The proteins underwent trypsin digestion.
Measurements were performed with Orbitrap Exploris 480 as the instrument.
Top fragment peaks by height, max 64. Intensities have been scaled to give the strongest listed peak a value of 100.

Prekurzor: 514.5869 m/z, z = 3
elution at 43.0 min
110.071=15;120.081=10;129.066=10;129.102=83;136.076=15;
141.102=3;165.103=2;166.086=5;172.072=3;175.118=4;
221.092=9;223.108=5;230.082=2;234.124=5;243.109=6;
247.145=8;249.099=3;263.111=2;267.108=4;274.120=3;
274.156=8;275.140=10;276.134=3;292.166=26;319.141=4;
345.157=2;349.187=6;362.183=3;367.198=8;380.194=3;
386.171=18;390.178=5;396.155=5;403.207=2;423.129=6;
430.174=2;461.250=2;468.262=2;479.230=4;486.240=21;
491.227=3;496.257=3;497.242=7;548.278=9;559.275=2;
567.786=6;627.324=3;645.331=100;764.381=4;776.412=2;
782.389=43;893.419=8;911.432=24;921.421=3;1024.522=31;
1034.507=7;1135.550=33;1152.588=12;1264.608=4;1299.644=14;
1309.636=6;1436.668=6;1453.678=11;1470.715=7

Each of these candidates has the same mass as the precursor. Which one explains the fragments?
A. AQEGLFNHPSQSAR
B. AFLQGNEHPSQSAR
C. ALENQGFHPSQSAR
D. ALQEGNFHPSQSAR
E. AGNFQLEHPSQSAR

AGNFQLEHPSQSAR, labeled E.

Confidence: very strong
Matched peaks: 645.331 y6, 782.389 y7, 1135.550 y10-NH3, 1024.522 y9, 911.432 y8, 110.071 H immonium, 1299.644 y11, 1152.588 y10, 1453.678 y13-NH3, 120.081 F immonium, 129.066 b2, 548.278 y5, 893.419 y8-H2O, 1470.715 y13, 567.786 y10-H2O(2+), 243.109 b3, 390.178 b4, 175.118 y1, 267.108 int(EH), 319.141 int(GNF), 764.381 y7-H2O, 380.194 int(LEH), 362.183 a4, 172.072 int(GN), 627.324 y6-H2O, 276.134 int(FQ), 249.099 int(EH-H2O), 461.250 y4